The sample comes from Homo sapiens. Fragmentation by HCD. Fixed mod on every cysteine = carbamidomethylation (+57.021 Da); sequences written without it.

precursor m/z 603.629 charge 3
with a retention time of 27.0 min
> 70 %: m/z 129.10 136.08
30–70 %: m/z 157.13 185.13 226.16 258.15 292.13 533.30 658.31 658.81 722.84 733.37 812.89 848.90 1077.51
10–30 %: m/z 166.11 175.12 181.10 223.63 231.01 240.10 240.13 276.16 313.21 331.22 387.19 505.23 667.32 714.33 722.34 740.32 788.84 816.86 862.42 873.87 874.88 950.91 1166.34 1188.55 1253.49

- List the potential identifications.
  IAYQQQSQEAEKEEK (very strong)

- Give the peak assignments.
  129.10 → y(1)-H2O
136.08 → Y immonium
157.13 → a(2)
185.13 → b(2)
258.15 → y(2)-H2O
276.16 → y(2)
292.13 → internal-YQ
387.19 → y(3)-H2O
533.30 → y(4)
658.31 → y(11)-H2O++
658.81 → y(11)-NH3++
667.32 → y(11)++
722.34 → y(12)-H2O++
722.84 → y(12)-NH3++
733.37 → y(6)
812.89 → y(13)++
862.42 → y(7)
1077.51 → y(9)
1188.55 → y(10)-NH3

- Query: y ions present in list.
  y2, y4, y6, y7, y9, y11 and y13.

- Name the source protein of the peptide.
  Cilia- and flagella-associated protein 53 (CFAP53, Q96M91), residues 455 to 469.

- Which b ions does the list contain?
  b2.